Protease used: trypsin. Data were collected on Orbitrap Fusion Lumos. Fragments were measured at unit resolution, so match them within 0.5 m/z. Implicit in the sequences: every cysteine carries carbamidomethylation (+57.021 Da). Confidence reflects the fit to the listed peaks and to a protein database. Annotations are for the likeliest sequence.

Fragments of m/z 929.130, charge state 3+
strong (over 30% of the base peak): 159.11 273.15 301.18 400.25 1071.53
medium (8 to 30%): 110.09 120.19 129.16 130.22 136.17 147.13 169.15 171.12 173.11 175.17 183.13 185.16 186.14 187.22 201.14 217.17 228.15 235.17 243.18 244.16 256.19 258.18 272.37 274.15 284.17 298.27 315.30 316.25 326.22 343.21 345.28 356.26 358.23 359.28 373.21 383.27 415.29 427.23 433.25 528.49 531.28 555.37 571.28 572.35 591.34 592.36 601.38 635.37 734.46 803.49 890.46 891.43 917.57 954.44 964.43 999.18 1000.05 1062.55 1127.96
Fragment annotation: 110.09 imm(H), 120.19 imm(F), 159.11 imm(W), 175.17 y1, 273.15 a2, 284.17 b2-NH3, 301.18 b2, 400.25 b3, 531.28 b4, 635.37 y5, 803.49 b13^2+, 954.44 y16^2+, 964.43 y8, 1062.55 y9-NH3 or y18-H2O^2+, 1071.53 y18^2+
Candidates, best first:
- NWVMIPHVTHFDKTDITDLEAFR: 90%
PTMs: none
Molecular formula: C127H189N33O36S
Theoretical neutral mass: 2784.3694 Da
Share of listed intensity explained: 39%
Bond coverage: 9 of 22
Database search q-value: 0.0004
Neutral mass: 2784.368 Da
Stretches of unproven order: N1-W2, P6-H7, V8-K13, T14-D15, I16-D18, L19-F22